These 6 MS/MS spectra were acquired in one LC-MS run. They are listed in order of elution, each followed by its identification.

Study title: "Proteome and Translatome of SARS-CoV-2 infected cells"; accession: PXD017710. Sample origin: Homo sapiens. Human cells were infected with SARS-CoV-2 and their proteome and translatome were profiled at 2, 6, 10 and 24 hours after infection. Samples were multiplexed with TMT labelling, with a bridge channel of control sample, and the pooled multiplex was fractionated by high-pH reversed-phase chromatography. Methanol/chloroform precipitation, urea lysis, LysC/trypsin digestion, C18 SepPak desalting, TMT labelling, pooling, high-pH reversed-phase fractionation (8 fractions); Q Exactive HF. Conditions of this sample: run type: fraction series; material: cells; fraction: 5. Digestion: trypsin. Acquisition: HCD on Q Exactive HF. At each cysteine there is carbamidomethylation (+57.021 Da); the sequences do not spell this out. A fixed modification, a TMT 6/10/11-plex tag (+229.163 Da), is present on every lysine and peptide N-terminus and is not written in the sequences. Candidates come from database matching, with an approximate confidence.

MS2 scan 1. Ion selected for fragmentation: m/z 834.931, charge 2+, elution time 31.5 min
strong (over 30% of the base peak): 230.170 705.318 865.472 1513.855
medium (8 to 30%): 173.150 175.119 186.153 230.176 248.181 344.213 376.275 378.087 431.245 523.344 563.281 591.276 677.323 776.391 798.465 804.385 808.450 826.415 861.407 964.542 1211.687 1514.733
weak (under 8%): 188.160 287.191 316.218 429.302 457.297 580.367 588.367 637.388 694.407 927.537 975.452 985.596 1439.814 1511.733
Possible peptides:
1. NSCNVGGGGGGFK	very strong, 99%
Explained intensity: 65%
Backbone bonds with an ion: 11 of 12
Annotated peaks: 230.170: intact tag | 316.218: a1 | 344.213: b1 | 376.275: y1 | 431.245: b2 | 523.344: y2 | 563.281: a3 | 580.367: y3 | 591.276: b3 | 637.388: y4 | 677.323: a4 | 694.407: y5 | 705.318: b4 | 776.391: a5 | 804.385: b5 | 808.450: y7 | 826.415: precursor-NH3^2 | 861.407: b6 | 865.472: y8 | 964.542: y9 | 975.452: b8

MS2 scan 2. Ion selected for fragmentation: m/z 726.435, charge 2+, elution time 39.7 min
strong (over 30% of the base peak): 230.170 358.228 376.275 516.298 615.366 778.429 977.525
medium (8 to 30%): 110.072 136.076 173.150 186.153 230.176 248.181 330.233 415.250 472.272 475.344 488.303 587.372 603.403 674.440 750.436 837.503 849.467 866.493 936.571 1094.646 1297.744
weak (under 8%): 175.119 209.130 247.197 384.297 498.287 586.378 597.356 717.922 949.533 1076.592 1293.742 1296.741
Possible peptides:
1. QGTVYAQVK	very strong, 99%
Explained intensity: 79%
Backbone bonds with an ion: 8 of 8
Annotated peaks: 136.076: imm(Y) | 230.170: intact tag | 330.233: a1 | 358.228: b1 | 376.275: y1 | 415.250: b2 | 475.344: y2 | 488.303: a3 | 498.287: b3-H2O | 516.298: b3 | 586.378: y3-NH3 | 587.372: a4 | 597.356: b4-H2O | 603.403: y3 | 615.366: b4 | 674.440: y4 | 717.922: precursor-NH3^2 | 750.436: a5 | 778.429: b5 | 837.503: y5 | 849.467: b6 | 936.571: y6 | 949.533: a7 | 977.525: b7 | 1076.592: b8 | 1094.646: y8

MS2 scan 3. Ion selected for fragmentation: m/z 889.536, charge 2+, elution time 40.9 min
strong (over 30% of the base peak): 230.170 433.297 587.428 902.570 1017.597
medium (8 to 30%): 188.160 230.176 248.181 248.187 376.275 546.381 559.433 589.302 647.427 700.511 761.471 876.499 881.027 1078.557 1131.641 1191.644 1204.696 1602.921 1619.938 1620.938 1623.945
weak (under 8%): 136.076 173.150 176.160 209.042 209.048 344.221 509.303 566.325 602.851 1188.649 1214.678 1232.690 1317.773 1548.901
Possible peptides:
1. KLSDDNTIGK	very strong, 99%
Explained intensity: 70%
Backbone bonds with an ion: 8 of 9
Annotated peaks: 230.170: intact tag | 376.275: y1 | 433.297: y2 | 509.303: b5^2 | 546.381: y3 | 559.433: a1 | 566.325: b6^2 | 587.428: b1 | 647.427: y4 | 700.511: b2 | 761.471: y5 | 876.499: y6 | 881.027: precursor-NH3^2 | 902.570: b4 | 1017.597: b5 | 1078.557: y8 | 1131.641: b6 | 1191.644: y9 | 1204.696: a7 | 1214.678: b7-H2O | 1232.690: b7

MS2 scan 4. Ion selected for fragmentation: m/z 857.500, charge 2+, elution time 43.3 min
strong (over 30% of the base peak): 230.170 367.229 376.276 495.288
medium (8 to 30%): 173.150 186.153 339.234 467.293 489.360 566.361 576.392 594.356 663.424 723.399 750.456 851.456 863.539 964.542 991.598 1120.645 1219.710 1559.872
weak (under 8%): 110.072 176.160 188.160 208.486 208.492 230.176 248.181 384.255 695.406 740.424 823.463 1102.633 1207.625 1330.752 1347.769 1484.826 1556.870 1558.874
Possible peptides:
1. HQVEQLSSSLK	very strong, 99%
Explained intensity: 81%
Backbone bonds with an ion: 10 of 10
Annotated peaks: 110.072: imm(H) | 230.170: intact tag | 339.234: a1 | 367.229: b1 | 376.276: y1 | 467.293: a2 | 489.360: y2 | 495.288: b2 | 566.361: a3 | 576.392: y3 | 594.356: b3 | 663.424: y4 | 695.406: a4 | 723.399: b4 | 750.456: y5 | 823.463: a5 | 851.456: b5 | 863.539: y6 | 964.542: b6 | 991.598: y7 | 1102.633: y8-H2O | 1120.645: y8 | 1207.625: b9-H2O | 1219.710: y9 | 1330.752: y10-NH3 | 1347.769: y10

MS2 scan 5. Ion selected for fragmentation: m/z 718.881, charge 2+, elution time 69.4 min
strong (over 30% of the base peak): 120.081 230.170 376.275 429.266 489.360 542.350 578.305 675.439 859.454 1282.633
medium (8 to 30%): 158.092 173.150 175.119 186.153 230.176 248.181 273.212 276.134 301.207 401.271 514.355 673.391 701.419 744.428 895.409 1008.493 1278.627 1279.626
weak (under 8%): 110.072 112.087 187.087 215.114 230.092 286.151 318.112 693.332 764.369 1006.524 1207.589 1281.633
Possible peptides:
1. AQLMADFQAGR	very strong, 99%
Explained intensity: 65%
Backbone bonds with an ion: 8 of 10
Annotated peaks: 112.087: imm(R-NH3) | 120.081: imm(F) | 158.092: y1-NH3 | 175.119: y1 | 215.114: y2-NH3 | 230.170: intact tag | 273.212: a1 | 276.134: internal-FQ | 286.151: y3-NH3 | 301.207: b1 | 318.112: internal-MAD | 401.271: a2 | 429.266: b2 | 514.355: a3 | 542.350: b3 | 578.305: y5 | 673.391: b4 | 693.332: y6 | 744.428: b5 | 764.369: y7 | 859.454: b6 | 895.409: y8 | 1006.524: b7 | 1008.493: y9

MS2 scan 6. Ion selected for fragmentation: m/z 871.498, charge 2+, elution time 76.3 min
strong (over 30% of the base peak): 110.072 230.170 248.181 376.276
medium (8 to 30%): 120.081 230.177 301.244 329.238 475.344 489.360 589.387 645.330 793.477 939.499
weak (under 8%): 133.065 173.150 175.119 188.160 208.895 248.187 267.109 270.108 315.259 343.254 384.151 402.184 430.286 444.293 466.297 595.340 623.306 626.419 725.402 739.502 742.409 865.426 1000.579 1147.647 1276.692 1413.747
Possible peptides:
1. VHEFVLQSELGVR	very strong, 99%
Explained intensity: 40%
Backbone bonds with an ion: 6 of 12
Annotated peaks: 110.072: imm(H) | 120.081: imm(F) | 175.119: y1 | 230.170: intact tag | 301.244: a1 | 329.238: b1 | 444.293: y4 | 466.297: b2 | 595.340: b3 | 742.409: b4 | 1000.579: y9 | 1147.647: y10 | 1276.692: y11 | 1413.747: y12